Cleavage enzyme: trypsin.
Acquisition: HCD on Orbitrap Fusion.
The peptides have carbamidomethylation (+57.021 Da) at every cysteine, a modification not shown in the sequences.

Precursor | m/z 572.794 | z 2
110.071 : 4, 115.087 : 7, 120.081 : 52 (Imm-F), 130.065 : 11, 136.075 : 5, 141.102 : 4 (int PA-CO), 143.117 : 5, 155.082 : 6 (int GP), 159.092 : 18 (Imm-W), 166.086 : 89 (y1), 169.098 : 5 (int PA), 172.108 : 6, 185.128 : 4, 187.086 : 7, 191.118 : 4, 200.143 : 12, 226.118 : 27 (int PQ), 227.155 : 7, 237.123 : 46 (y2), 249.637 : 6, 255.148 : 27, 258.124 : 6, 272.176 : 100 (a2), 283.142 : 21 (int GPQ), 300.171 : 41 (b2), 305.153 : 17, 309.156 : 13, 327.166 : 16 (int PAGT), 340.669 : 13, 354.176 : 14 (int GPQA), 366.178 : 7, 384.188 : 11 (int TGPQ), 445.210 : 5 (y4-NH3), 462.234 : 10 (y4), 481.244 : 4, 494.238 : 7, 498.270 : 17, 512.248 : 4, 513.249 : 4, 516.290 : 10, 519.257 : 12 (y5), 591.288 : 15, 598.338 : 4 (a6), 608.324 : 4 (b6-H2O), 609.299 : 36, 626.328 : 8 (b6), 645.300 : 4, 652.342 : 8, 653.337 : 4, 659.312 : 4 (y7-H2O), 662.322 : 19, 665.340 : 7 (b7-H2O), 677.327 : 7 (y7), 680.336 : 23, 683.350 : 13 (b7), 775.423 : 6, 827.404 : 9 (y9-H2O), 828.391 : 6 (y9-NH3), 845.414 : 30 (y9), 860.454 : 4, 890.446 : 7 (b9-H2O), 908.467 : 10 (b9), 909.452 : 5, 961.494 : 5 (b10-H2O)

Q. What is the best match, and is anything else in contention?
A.
* WLPAGTGPQAF (0.99)

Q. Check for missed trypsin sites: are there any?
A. Zero missed sites.

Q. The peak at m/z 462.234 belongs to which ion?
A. That's y4 at m/z 462.234, in other words the last 4 residues (PQAF), charge 1+.

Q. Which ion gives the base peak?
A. m/z 272.176 is identified as a2, representing the first 2 residues (WL), charge 1+, minus CO.

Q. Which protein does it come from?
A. Vasodilator-stimulated phosphoprotein (Vasp, F7EWC1), residues 98 to 108; it is shared, with other genes numbering 1.